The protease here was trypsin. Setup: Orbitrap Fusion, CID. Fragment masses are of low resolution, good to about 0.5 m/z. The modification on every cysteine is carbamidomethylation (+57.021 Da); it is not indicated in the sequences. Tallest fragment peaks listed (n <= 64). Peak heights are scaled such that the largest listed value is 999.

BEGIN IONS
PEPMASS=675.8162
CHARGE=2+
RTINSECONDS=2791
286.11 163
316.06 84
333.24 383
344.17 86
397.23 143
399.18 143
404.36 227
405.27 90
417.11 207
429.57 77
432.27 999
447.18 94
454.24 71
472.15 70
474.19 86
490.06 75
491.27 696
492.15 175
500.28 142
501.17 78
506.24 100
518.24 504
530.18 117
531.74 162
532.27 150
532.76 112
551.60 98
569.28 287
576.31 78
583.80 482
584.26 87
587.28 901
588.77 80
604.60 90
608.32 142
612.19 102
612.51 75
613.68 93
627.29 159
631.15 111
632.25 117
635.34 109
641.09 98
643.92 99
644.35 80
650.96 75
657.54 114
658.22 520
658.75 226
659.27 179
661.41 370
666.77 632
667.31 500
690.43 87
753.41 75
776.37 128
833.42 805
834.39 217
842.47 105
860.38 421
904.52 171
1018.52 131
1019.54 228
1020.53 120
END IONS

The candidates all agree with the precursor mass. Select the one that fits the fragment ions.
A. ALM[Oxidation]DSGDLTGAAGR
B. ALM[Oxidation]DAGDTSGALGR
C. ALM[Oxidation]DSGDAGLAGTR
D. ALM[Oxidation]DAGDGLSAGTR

Result: D, ALM[Oxidation]DAGDGLSAGTR. Ion matches (b and y): 5 for A, 10 for B, 8 for C and 16 for D.

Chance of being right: 99%
Annotation: 333.24 is y3, 404.36 is y4, 447.18 is b4, 491.27 is y5, 492.15 is y5 13C, 500.28 is b5-18, 518.24 is b5, 583.80 is y12(2+), 644.35 is y7-17, 661.41 is y7, 666.77 is precursor-18(2+), 690.43 is b7, 776.37 is y8, 833.42 is y9, 834.39 is y9 13C, 842.47 is b9-18, 860.38 is b9, 904.52 is y10, 1018.52 is b11, 1019.54 is y11, 1020.53 is y11 13C